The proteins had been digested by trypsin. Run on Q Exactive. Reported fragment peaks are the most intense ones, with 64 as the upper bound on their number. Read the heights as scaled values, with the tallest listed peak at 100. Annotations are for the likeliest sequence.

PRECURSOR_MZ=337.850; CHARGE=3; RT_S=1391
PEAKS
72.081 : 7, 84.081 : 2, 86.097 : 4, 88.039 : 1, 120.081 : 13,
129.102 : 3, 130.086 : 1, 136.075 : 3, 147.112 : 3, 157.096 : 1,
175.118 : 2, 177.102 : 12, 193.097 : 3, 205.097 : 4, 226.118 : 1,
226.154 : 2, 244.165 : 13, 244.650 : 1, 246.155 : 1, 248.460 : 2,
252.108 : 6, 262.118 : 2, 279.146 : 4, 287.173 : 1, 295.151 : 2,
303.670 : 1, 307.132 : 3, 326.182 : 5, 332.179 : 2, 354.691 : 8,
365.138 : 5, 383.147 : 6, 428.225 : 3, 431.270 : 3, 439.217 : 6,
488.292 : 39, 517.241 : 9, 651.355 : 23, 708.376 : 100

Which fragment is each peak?
72.081 → imm(V)
120.081 → imm(F)
129.102 → a2
136.075 → imm(Y)
157.096 → b2
175.118 → y1
177.102 → internal GF-CO
205.097 → internal GF
244.650 → y4++
246.155 → y2
262.118 → internal GFG
326.182 → y5++
354.691 → y6++
428.225 → y7++
431.270 → y3
488.292 → y4
651.355 → y5
708.376 → y6

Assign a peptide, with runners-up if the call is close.
VGFGYGK(cam)AR
Probability correct: 90%

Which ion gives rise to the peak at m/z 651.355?
The peak at m/z 651.355 comes from y5, that is, the last 5 residues (YGKAR), charge 1+.

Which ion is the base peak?
The peak at m/z 708.376 comes from y6, that is, the last 6 residues (GYGKAR), charge 1+.